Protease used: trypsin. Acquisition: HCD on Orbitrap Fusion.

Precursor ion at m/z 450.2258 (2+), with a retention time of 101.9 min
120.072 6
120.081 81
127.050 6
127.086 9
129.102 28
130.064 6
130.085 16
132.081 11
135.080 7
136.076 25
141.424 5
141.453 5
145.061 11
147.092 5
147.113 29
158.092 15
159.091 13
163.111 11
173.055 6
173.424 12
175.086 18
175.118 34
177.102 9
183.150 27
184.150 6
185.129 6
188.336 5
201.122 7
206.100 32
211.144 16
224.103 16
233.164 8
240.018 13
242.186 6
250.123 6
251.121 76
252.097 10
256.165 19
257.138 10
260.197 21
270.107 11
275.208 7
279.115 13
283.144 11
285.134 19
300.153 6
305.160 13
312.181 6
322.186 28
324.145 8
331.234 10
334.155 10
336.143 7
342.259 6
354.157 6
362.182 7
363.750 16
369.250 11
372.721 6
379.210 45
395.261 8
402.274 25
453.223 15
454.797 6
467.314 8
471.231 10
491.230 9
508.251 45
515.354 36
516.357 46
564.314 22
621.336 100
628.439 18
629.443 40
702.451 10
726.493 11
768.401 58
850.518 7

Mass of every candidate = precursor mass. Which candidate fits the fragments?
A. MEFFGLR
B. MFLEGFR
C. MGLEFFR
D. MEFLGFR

Answer B: MFLEGFR.

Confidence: 0.99
Assigned peaks:
| m/z | ion |
|---|---|
| 120.081 | imm. F |
| 158.092 | y1-NH3 |
| 175.118 | y1 |
| 251.121 | a2 |
| 279.115 | b2 |
| 300.153 | internal LEG |
| 305.160 | y2-NH3 |
| 322.186 | y2 |
| 362.182 | y3-NH3 |
| 379.210 | y3 |
| 508.251 | y4 |
| 621.336 | y5 |
| 768.401 | y6 |
Probable second peptide in the scan: DGPLLAALK, 2+, precursor 449.27. Ions: y1 147.113, b2 173.055, y2 260.197, b3 270.107, y3 331.234, y5 515.354, y6 628.439